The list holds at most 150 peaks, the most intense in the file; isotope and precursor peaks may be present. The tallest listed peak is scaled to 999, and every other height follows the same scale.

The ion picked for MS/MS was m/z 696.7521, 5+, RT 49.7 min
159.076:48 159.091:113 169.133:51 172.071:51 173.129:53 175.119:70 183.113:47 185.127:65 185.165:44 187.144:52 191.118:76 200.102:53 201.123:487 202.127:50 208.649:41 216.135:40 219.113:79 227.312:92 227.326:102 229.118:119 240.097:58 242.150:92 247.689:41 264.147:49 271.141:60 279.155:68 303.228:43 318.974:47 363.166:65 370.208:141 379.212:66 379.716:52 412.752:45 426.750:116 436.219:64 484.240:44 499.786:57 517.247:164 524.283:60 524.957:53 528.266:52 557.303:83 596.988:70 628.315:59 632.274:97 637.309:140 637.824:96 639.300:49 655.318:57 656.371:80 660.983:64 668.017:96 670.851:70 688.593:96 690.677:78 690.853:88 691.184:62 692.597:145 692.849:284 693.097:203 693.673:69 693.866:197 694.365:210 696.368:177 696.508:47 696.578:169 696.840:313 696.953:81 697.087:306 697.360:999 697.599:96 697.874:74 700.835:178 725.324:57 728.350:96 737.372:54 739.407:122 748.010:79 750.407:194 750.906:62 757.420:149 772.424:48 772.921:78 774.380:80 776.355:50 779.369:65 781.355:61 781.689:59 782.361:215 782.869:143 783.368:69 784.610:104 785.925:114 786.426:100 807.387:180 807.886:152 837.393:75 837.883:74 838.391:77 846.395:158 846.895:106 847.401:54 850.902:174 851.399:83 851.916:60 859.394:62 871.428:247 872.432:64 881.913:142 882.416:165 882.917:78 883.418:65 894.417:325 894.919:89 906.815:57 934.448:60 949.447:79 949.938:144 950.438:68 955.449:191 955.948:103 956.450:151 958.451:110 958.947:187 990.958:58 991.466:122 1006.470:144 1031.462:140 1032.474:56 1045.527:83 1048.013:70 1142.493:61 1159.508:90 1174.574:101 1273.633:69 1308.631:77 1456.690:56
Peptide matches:
- DLGEENFK(cam)ALVLIAFAQYLQQC(cam)PFEDHVK (confidence 35%)
- DLGEE(cam)NFKALVLIAFAQYLQQC(cam)PFEDHVK (confidence 20%)
- DLGE(cam)ENFKALVLIAFAQYLQQC(cam)PFEDHVK (confidence 20%)
Localization is not certain.
What each peak is, assuming the first: 774.380 y6, 871.428 y7, 436.219 y7^2, 1031.462 y8, 1159.508 y9, 700.835 y11^2, 782.361 y12^2, 846.395 y13^2, 881.913 y14^2, 955.449 y15^2, 637.309 y15^3, 990.958 y16^2, 660.983 y16^3, 229.118 b2, 1174.574 b10, 1273.633 b11, 693.866 b12^2, 750.407 b13^2, 785.925 b14^2, 1142.493 y9-NH3, 837.393 y13-H2O^2, 837.883 y13-NH3^2, 628.315 b11-H2O^2, 201.123 a2, 363.166 int(AQY), 370.208 int(LQQ), 725.324 int(PFEDHV), 202.127 a2+i, 694.365 b12^2+i, 750.906 b13^2+i, 782.869 y12^2+i, 783.368 y12^2+2i, 786.426 b14^2+i, 838.391 y13-NH3^2+i, 846.895 y13^2+i, 847.401 y13^2+2i, 872.432 y7+i, 882.416 y14^2+i, 882.917 y14^2+2i, 883.418 y14^2+3i, 955.948 y15^2+i, 956.450 y15^2+2i, 991.466 y16^2+i, 1032.474 y8+i

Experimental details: The sample: material: plasma. Protein cleavage by trypsin. Fragmentation method: HCD.